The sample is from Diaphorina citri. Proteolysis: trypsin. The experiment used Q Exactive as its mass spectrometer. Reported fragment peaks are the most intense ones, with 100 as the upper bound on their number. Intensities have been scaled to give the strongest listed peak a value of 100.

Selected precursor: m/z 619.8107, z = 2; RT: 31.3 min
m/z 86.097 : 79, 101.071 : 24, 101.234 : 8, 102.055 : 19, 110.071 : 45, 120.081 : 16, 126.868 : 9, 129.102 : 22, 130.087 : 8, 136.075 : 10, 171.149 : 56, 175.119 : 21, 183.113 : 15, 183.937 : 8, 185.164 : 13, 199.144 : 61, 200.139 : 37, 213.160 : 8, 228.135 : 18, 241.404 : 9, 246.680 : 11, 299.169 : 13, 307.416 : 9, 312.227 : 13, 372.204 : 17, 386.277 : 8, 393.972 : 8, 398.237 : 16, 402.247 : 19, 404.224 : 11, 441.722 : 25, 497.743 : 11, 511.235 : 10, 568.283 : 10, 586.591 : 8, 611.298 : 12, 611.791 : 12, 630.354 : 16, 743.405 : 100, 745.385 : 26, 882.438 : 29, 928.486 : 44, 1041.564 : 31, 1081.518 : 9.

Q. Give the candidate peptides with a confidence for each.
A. NLEHDIDNIR (0.99)

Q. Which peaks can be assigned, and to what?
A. 86.097 -> L/I immonium; 110.071 -> H immonium; 200.139 -> a2; 882.438 -> y7; 745.385 -> y6; 441.722 -> y7(2+); 175.119 -> y1; 102.055 -> E immonium; 402.247 -> y3; 228.135 -> b2; 630.354 -> y5; 611.298 -> precursor-NH3(2+); 497.743 -> y8-NH3(2+)
Probable second peptide in the scan: VVLGQPLEQTR, 2+, precursor 620.36. Ions: 199.144 -> b2; 312.227 -> b3; 404.224 -> y3; 743.405 -> y6; 928.486 -> y8; 1041.564 -> y9